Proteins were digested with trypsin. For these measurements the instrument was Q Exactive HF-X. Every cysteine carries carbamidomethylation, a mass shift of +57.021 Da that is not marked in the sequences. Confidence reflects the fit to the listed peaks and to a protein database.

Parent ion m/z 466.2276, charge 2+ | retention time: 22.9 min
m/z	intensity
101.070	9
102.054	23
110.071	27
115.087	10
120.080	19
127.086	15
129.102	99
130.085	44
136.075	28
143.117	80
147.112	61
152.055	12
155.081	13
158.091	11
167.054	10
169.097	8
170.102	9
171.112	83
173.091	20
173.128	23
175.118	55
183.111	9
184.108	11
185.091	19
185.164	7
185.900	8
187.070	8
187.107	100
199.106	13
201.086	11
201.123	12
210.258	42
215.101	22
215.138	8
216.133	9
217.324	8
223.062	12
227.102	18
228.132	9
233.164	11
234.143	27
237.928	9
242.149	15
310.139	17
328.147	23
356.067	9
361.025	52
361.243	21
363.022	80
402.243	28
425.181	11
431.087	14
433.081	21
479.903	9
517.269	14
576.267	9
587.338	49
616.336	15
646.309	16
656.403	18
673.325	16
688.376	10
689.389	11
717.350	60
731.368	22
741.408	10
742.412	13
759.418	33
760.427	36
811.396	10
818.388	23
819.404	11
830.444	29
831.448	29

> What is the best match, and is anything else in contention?
DVAEDVQR
Reliability: 0.98

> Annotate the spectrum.
y1: 175.118
y3: 402.243
y4: 517.269
y5: 646.309
y6: 717.350
b2: 215.101
y1-17: 158.091
a2: 187.107
Imm-Q: 101.070
Imm-E: 102.054
Likely interfering peptide: VAATPETIK (2+, m/z 465.27): y1 147.112, b2 171.112, b3 242.149, y3 361.243, y5 587.338, y7 759.418